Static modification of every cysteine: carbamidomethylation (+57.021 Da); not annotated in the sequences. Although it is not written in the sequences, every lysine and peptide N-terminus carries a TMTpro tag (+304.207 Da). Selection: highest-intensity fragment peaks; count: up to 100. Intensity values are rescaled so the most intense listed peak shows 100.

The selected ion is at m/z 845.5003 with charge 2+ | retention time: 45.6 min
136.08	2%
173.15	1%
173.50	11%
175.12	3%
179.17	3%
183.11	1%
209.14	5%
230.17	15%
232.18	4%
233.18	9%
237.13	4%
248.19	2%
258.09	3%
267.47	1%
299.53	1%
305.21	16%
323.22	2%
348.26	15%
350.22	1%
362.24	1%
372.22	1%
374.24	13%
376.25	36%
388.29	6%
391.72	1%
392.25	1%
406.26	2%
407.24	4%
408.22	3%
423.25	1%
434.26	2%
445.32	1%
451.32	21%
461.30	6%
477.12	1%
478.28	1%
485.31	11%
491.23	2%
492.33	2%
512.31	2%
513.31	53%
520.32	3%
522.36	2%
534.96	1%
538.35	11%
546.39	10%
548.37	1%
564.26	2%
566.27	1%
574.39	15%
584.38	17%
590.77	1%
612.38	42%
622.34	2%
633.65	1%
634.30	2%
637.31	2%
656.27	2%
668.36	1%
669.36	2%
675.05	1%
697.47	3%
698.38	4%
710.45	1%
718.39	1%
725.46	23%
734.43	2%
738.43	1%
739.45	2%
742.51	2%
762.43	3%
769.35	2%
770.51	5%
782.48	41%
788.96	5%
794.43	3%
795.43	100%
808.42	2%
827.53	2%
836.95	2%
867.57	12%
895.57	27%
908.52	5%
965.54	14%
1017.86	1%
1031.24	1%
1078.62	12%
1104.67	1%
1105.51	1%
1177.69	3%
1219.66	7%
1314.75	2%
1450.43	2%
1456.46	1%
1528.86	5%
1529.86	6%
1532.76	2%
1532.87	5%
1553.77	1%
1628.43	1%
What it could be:
1. AHVIGIPCSK, 99%
Mods: only the fixed ones; Chemical formula: C63[13C]14H130N16[15N]4O19S; Matched intensity: 69%; Observed mass: 1688.986 Da; Order not shown by the fragments: none
Labelled peaks:
- int. HV-CO, 209.14
- int. HV, 237.13
- int. PC, 258.09
- tag ion, 305.21
- a1, 348.26
- int. HVI, 350.22
- b1, 376.25
- int. HVIG, 407.24
- y1, 451.32
- a2, 485.31
- b2, 513.31
- y2, 538.35
- a3, 584.38
- b3, 612.38
- a4, 697.47
- y3, 698.38
- b4, 725.46
- b5, 782.48
- y4, 795.43
- a6, 867.57
- b6, 895.57
- y5, 908.52
- y6, 965.54
- y7, 1078.62
- y8, 1177.69
- y9, 1314.75

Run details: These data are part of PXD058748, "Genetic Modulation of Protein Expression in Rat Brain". The sample derives from Rattus norvegicus. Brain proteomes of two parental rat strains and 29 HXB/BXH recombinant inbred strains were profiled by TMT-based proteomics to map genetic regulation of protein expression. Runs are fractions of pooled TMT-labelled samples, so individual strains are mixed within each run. Experimental condition: material: whole brain. Digestion: trypsin. Fragmentation by HCD; spectra measured on Orbitrap Fusion.